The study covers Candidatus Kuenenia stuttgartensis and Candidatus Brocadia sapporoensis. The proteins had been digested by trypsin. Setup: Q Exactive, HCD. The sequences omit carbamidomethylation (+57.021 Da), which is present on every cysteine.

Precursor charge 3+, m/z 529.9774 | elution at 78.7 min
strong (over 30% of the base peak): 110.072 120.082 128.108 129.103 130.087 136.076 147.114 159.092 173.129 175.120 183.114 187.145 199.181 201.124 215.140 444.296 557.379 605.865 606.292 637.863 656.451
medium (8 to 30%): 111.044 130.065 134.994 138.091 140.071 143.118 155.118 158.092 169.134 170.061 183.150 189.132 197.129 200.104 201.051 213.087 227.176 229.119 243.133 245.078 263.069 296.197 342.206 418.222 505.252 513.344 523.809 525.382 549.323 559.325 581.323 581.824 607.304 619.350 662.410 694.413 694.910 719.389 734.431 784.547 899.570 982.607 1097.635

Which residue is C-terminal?
That is arginine (R).

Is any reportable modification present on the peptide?
Yes: oxidation on M6.

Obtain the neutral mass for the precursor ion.
The calculation (m/z − 1.00728) × 3 returns 1586.910 Da.

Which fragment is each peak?
m/z 175.120: y1 +R
m/z 444.296: y4 +GLV
m/z 557.379: y5 +L
m/z 656.451: y6 +V
m/z 784.547: y7 +K
m/z 899.570: y8 +D
m/z 523.809: y9²⁺ +M(+15.99)
m/z 581.323: y10²⁺ +D
m/z 637.863: y11²⁺ +L
m/z 694.413: y12²⁺ +I
m/z 201.124: b2 +VT
m/z 158.092: y1-NH3
m/z 982.607: y9-CH4SO
m/z 1097.635: y10-CH4SO
m/z 549.323: y10-CH4SO²⁺
m/z 605.865: y11-CH4SO²⁺
m/z 662.410: y12-CH4SO²⁺
m/z 183.114: b2-H2O
m/z 296.197: b3-H2O
m/z 173.129: a2
m/z 342.206: int(ILD)
m/z 581.824: y10²⁺ 13C
m/z 694.910: y12²⁺ 13C

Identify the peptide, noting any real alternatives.
#1 VTILDM(+15.99)DKVLGLVR (prob. 0.99)

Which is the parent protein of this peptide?
Hydrazine synthase subunit beta (kuste2859, Q1Q0T4, Kuenenia stuttgartiensis), residues 312 to 325 (other genes whose proteins hold it: 2).

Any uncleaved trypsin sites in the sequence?
1, after K8.

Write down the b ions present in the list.
b2.

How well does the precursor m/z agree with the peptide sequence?
theoretical_mz=529.9761; error=+2.4 ppm.